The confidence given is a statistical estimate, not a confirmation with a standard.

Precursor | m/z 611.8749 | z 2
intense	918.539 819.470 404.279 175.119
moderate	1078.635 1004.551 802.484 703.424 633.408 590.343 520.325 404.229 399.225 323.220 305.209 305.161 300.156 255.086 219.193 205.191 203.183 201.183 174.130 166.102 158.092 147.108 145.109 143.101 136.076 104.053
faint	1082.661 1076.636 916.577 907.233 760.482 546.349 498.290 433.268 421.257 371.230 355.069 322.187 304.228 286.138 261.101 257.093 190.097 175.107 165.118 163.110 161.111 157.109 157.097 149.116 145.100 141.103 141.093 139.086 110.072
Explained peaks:
- y1-H2O, 157.11
- y1-NH3, 158.09
- y1, 175.12
- int. GEI, 300.16
- y2-NH3, 305.16
- y2, 322.19
- int. GEIV, 399.23
- y3-NH3, 404.23
- b1, 404.28
- y3, 421.26
- y4, 520.33
- b3, 590.34
- y5, 633.41
- b4, 703.42
- b5, 802.48
- y7, 819.47
Match: [+304.2054]-VGEIVVFR - very high, 99%
Chemical formula: C50[13C]7H95N14[15N]O14
Calculated mass: 1221.7388 Da
Mass error: -2.9 ppm
Explained intensity: 39%
Bonds covered: 6 of 7
Observed mass: 1221.735 Da
Order not fixed by the main ion series: G2-E3

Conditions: Enzymatic digestion was performed using trypsin. The instrument used was Q Exactive.